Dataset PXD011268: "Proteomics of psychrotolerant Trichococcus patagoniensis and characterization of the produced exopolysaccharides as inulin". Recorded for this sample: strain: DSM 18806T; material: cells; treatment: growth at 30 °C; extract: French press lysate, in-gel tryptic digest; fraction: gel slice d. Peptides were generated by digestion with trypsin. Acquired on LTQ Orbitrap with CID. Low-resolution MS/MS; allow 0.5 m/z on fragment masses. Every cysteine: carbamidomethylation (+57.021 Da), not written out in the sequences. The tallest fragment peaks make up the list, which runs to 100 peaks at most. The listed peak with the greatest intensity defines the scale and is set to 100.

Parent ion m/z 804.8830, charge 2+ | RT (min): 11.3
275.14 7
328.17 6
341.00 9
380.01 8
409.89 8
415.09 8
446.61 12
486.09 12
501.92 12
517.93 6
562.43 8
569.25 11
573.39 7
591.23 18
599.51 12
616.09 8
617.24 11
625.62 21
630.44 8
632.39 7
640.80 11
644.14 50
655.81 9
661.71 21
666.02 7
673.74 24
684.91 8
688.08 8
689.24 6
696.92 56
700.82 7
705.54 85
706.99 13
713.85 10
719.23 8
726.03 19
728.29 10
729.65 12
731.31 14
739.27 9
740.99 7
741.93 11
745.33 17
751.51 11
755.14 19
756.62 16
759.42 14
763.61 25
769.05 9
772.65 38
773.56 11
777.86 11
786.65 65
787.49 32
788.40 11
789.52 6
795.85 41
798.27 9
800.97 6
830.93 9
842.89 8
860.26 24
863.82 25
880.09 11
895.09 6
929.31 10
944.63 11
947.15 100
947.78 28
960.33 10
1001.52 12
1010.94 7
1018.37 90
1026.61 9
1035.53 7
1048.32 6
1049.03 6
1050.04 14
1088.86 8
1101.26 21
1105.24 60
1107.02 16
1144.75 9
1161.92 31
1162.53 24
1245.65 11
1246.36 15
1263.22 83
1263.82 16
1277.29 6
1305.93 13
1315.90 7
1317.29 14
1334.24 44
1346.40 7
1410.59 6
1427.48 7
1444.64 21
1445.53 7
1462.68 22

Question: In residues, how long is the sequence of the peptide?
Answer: Length: 15 residues.

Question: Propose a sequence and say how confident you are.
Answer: VVM(+15.99)TGSASDNENLQK (firm, 99%)

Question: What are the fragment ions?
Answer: 275.14 [y2], 328.17 [b3-H2O], 486.09 [b5-H2O], 501.92 [y4], 591.23 [b6], 632.39 [y12++], 644.14 [b7-H2O], 705.54 [y13++], 728.29 [y6-NH3], 731.31 [b8-H2O], 745.33 [y6], 795.85 [precursor-H2O++], 860.26 [y7], 929.31 [y8-H2O], 947.15 [y8], 960.33 [b10-H2O], 1018.37 [y9], 1105.24 [y10], 1162.53 [y11], 1263.22 [y12], 1334.24 [b13], 1410.59 [y13], 1444.64 [b14-H2O], 1462.68 [b14]